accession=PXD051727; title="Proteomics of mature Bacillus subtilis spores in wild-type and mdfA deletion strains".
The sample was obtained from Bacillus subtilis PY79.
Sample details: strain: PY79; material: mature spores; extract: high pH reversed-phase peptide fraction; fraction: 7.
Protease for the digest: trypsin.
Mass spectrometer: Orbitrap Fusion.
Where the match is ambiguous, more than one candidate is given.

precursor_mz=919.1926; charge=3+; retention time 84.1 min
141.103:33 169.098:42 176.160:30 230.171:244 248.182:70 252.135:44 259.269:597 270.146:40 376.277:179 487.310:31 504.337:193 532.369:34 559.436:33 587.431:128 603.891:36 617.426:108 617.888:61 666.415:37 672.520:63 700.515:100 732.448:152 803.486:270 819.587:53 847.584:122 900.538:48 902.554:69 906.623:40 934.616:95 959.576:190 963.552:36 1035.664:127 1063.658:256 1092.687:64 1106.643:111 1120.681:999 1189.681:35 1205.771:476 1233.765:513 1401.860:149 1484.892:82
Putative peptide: [TMT6plex]-K[TMT6plex]IFSEGLPATM[Oxidation]FGVADIQK[TMT6plex], 0.99
Elemental formula: C118[13C]12H210N25[15N]3O34S
Calculated monoisotopic mass: 2754.5599 Da
Precursor mass error: -1.4 ppm
Share of listed intensity explained: 84%
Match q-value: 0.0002
Precursor neutral mass: 2754.556 Da
Residues the ladder does not order: P8-A9, T10-M11
Labelled peaks: 376.277 is y1 +K[TMT6plex]; 504.337 is y2 +Q; 617.426 is y3 +I; 732.448 is y4 +D; 803.486 is y5 +A; 902.554 is y6 +V; 959.576 is y7 +G; 1106.643 is y8 +F; 587.431 is b1 +[TMT6plex]-K[TMT6plex]; 700.515 is b2 +I; 847.584 is b3 +F; 934.616 is b4 +S; 1063.658 is b5 +E; 1120.681 is b6 +G; 1233.765 is b7 +L; 1401.860 is b9 +PA; 487.310 is y2-NH3; 1189.681 is y9-CH4SO; 1484.892 is b10-H2O; 559.436 is a1; 672.520 is a2; 819.587 is a3; 906.623 is a4; 1035.664 is a5; 1092.687 is a6; 1205.771 is a7; 141.103 is internal PA-CO; 169.098 is internal PA; 252.135 is internal PAT-H2O; 270.146 is internal PAT; 230.171 is intact tag